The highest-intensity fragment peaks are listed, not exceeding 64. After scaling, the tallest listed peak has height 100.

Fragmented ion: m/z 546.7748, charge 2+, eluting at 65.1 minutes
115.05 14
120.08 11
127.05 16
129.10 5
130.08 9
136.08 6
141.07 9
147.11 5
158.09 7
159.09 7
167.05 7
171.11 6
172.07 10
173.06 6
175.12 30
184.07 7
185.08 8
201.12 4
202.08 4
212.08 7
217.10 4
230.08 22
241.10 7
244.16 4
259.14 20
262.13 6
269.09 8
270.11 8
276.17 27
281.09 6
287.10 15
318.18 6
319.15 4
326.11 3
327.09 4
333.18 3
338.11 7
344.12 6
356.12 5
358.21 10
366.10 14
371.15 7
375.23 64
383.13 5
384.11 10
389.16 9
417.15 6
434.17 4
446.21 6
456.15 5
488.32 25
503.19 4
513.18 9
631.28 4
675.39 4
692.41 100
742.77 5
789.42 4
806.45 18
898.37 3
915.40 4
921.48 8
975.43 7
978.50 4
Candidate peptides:
1. GGGN(+0.98)NFGIVTR | 98%
Mass error: -0.8 ppm
Cleavages seen: 8 of 10
Stretches of unproven order: F6-G7
Peaks accounted for: {"175.12": "y1", "276.17": "y2", "375.23": "y3", "488.32": "y4", "692.41": "y6", "806.45": "y7", "921.48": "y8", "978.50": "y9", "172.07": "b3", "287.10": "b4", "158.09": "y1-NH3", "259.14": "y2-NH3", "358.21": "y3-NH3", "675.39": "y6-NH3", "789.42": "y7-NH3", "269.09": "b4-H2O", "383.13": "b5-H2O", "384.11": "b5-NH3", "171.11": "internal GI", "173.06": "internal GN(+0.98)", "201.12": "internal VT", "202.08": "internal N(+0.98)N-CO", "230.08": "internal N(+0.98)N", "318.18": "internal FGI", "344.12": "internal GGN(+0.98)N", "434.17": "internal GN(+0.98)NF", "120.08": "immonium F"}

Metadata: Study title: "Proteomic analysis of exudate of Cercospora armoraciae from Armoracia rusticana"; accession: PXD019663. Sampled organism(s): Cercospora armoraciae. The sample: material: hyphal exudate droplets; medium: potato dextrose agar; time: 20 days growth. The digest was prepared with trypsin. MS/MS acquired on Orbitrap Fusion Lumos.